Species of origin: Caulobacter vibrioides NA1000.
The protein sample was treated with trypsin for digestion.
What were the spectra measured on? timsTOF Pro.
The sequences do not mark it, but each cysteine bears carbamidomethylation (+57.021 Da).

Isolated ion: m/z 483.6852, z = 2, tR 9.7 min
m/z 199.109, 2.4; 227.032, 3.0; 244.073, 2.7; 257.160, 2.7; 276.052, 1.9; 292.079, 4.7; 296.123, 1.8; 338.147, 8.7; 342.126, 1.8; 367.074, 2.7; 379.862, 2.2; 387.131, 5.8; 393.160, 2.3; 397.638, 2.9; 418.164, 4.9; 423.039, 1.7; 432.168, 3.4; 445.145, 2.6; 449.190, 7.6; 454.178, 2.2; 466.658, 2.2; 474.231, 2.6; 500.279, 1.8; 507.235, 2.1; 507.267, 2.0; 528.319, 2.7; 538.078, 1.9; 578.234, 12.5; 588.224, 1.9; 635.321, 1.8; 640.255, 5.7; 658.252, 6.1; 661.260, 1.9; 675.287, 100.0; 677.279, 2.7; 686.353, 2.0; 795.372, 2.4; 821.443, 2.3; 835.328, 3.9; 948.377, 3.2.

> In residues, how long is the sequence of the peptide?
It has 8 residues.

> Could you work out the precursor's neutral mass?
That works out to 965.356 Da: (m/z − 1.00728) × 2.

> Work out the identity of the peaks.
y4: 449.190
y5 +E: 578.234
y6 +P: 675.287
y6^2: 338.147
y7 +C: 835.328
y7^2: 418.164
b2 +MC: 292.079
y4-NH3: 432.168
y6-NH3: 658.252
int. CPE: 387.131

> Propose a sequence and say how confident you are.
MCPECGGR
Confidence in the match: 99%

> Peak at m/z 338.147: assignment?
Peak at m/z 338.147, assigned y6^2: the last 6 residues (PECGGR), charge 2+.

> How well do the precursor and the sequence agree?
m/z (calc) = 483.6831; error = +4.2 ppm.

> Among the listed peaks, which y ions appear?
y4, y5, y6 and y7.

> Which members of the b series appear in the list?
b2.